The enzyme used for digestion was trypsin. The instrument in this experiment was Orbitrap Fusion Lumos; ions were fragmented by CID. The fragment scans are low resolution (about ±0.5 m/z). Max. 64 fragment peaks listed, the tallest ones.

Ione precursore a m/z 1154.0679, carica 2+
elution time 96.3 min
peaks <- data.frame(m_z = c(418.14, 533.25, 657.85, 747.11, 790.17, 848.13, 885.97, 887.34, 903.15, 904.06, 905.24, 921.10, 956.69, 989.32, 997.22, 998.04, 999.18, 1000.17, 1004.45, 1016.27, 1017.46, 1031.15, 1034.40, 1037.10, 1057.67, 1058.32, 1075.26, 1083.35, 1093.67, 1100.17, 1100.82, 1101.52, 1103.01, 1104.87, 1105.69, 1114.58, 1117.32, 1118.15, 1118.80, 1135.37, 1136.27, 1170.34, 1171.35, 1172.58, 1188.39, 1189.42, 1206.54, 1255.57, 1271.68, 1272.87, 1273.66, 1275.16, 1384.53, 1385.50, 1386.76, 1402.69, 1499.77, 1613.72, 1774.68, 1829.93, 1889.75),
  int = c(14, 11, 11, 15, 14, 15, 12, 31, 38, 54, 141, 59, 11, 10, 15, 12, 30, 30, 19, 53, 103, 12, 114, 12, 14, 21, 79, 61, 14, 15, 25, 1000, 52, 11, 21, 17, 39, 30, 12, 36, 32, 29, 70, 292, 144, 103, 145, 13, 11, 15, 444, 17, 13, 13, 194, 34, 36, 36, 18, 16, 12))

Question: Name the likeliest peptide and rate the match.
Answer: NMMTSENLITAPVGTTLDTAAR, probability 0.99

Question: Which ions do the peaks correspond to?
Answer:
418.14,y4+
533.25,y5+
887.34,y9-H2O+
903.15,b8-H2O+
904.06,b8-NH3+
905.24,y9+
921.10,b8+
1004.45,y10+
1016.27,b9-H2O+
1017.46,b9-NH3+
1034.40,b9+
1083.35,y11-H2O+
1101.52,y11+
1117.32,b10-H2O+
1118.15,b10-H2O+ isotope
1135.37,b10+
1136.27,b10+ isotope
1172.58,y12+
1188.39,b11-H2O+
1206.54,b11+
1273.66,y13+
1386.76,y14+
1402.69,b13+
1499.77,y15+
1613.72,y16+

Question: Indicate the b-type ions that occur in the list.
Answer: b8, b9, b10, b11 and b13.

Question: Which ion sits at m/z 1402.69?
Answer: Peak m/z 1402.69 -> b13+: the first 13 residues (NMMTSENLITAPV), charge 1+.